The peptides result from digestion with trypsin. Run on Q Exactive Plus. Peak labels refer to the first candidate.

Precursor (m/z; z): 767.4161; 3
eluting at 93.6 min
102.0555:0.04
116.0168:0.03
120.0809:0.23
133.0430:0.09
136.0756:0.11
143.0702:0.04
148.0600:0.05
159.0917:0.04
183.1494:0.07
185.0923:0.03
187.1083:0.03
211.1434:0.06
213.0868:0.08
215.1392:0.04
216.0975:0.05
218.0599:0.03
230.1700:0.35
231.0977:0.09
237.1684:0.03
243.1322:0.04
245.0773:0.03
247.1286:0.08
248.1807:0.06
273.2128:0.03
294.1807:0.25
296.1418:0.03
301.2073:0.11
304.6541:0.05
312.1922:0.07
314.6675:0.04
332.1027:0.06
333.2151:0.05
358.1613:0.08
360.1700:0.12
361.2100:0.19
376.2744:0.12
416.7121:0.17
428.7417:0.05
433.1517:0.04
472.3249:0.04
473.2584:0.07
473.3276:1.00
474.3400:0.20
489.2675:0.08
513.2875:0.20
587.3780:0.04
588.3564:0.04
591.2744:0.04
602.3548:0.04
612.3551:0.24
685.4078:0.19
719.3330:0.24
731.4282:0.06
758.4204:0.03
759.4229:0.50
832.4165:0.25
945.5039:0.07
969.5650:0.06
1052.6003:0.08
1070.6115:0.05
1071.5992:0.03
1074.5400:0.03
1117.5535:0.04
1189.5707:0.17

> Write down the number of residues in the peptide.
Length: 17 residues.

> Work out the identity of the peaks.
376.2744	y1
473.3276	y2
237.1684	y2(2+)
588.3564	y3
685.4078	y4
1117.5535	y8
301.2073	b1
513.2875	b3
612.3551	b4
759.4229	b5
969.5650	b7
1070.6115	b8
1052.6003	b8-H2O
273.2128	a1
731.4282	a5
183.1494	int. PL-CO
185.0923	int. PD-CO
211.1434	int. PL
213.0868	int. PD
215.1392	int. LT
216.0975	int. NT
218.0599	int. C[Carbamidomethyl]G
294.1807	int. PLT-H2O
312.1922	int. PLT
332.1027	int. C[Carbamidomethyl]GN
433.1517	int. C[Carbamidomethyl]GNT
120.0809	imm(F)
133.0430	imm(C(cam))
230.1700	cleaved tag

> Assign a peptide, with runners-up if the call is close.
1. [TMT6plex]-APDVFPLTIC[Carbamidomethyl]GNTPDPK[TMT6plex] [0.99]

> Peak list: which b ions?
b1, b3, b4, b5, b7 and b8.

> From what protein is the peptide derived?
Immunoglobulin heavy constant mu (IGHM, H9GZQ9), residues 135 to 151.

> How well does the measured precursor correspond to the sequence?
From the calculated m/z, 767.4169, an error of -1.0 ppm follows.